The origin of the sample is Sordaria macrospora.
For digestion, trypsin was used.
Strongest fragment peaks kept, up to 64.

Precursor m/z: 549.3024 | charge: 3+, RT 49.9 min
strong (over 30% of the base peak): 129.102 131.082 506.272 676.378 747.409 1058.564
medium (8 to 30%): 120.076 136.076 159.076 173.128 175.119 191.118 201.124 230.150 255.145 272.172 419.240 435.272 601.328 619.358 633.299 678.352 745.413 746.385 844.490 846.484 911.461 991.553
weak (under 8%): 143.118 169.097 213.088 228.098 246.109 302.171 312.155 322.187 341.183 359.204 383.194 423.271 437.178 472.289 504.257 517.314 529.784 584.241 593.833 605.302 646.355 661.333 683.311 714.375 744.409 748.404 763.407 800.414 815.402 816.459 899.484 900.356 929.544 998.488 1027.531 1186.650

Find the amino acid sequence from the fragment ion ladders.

With m/z 549.3024 and charge 3+, the precursor has a neutral mass of 1644.885 Da.

We read the y series from the C-terminus, starting from water plus a proton (19.018):
y1 175.119: +156.101 = R
y2 272.172: +97.053 = P
y3 419.240: +147.068 = F
y4 506.272: +87.032 = S
y5 619.358: +113.086 = L/I
y6 676.378: +57.020 = G
y7 747.409: +71.031 = A
y8 846.484: +99.075 = V
y10 1058.564: +212.080 = a gap consistent with D + P
y11 1186.650: +128.086 = K
MH+ - last y ion: 459.24 = a gap, not read here

b ions, from the N-terminus, starting at a proton (1.007):
b2 159.076: +158.069 = a gap consistent with A + S, or G + T
b3 246.109: +87.033 = S
b? 800.414: +554.305 = a gap, not read here
b? 899.484: +99.070 = V

Joining the ladders at b 246.109 and y 1186.650: 214.14 = a gap consistent with L/I + T

That gives {158.069}S{214.14}K{212.080}VAGLSFPR; these steps do not settle the rest. Mass does not tell L from I, so L stands for either.

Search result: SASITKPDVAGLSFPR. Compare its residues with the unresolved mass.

Gap 158.069 -> SA (158.069)
Gap 214.14 -> IT (214.132)
Gap 212.080 -> PD (212.080)
Peptide mass: 1644.884 Da (calculated).

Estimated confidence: 99%
Explained peaks: 131.082 is a2, 159.076 is b2, 173.128 is int. SI-CO, 175.119 is y1, 201.124 is int. SI, 213.088 is int. PD, 228.098 is b3-H2O, 230.150 is int. TK, 246.109 is b3, 255.145 is y2-NH3, 272.172 is y2, 302.171 is int. SIT, 312.155 is int. PDV, 341.183 is b4-H2O, 383.194 is int. PDVA, 419.240 is y3, 506.272 is y4, 529.784 is y10^2, 593.833 is y11^2, 619.358 is y5, 676.378 is y6, 744.409 is y14^2, 747.409 is y7, 800.414 is b8, 846.484 is y8, 899.484 is b9, 1058.564 is y10, 1186.650 is y11